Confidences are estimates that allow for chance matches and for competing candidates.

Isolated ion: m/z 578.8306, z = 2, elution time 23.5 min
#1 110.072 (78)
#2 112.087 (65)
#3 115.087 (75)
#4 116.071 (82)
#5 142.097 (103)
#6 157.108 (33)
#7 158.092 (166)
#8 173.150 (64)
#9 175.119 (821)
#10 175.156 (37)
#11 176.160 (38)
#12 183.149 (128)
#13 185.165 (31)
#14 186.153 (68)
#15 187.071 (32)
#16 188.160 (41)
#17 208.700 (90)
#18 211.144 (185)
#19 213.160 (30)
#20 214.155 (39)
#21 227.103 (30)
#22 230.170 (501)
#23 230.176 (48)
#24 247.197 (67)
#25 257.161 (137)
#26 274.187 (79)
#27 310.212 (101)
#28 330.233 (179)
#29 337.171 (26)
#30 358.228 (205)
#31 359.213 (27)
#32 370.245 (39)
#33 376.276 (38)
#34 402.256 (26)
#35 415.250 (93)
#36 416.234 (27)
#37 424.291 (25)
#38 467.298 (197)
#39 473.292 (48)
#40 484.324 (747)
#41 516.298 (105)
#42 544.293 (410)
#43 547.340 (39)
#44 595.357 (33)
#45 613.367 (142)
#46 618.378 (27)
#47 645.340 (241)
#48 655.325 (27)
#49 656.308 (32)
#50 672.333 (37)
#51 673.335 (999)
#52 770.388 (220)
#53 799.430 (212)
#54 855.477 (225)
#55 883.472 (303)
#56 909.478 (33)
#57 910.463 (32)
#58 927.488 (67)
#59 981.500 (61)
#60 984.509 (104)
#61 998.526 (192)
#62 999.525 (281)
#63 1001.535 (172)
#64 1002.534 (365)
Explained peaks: 175.119 [y1], 274.187 [y2], 484.324 [y4], 613.367 [y5], 799.430 [y7], 358.228 [b1], 415.250 [b2], 544.293 [b3], 673.335 [b4], 770.388 [b5], 883.472 [b6], 157.108 [y1-H2O], 158.092 [y1-NH3], 257.161 [y2-NH3], 370.245 [y3-NH3], 467.298 [y4-NH3], 595.357 [y5-H2O], 655.325 [b4-H2O], 656.308 [b4-NH3], 330.233 [a1], 516.298 [a3], 645.340 [a4], 855.477 [a6], 183.149 [int PL-CO], 185.165 [int LV-CO], 187.071 [int GE], 211.144 [int PL], 213.160 [int LV], 227.103 [int EP], 310.212 [int PLV], 112.087 [imm. R-NH3], 230.170 [intact tag]
Candidate: (+229.16)-QGEEPLVR
Probability correct: 99%
Mods: a TMT 6/10/11-plex tag on the N-terminus; Molecular formula: C47[13C]4H86N13[15N]O16; Precursor mass error: +1.4 ppm; Matched intensity: 73%; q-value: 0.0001

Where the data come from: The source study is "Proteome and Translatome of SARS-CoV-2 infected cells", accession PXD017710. In terms of species, the sample is from Homo sapiens. Protease: trypsin. Acquisition details: instrument Q Exactive HF, fragmentation HCD.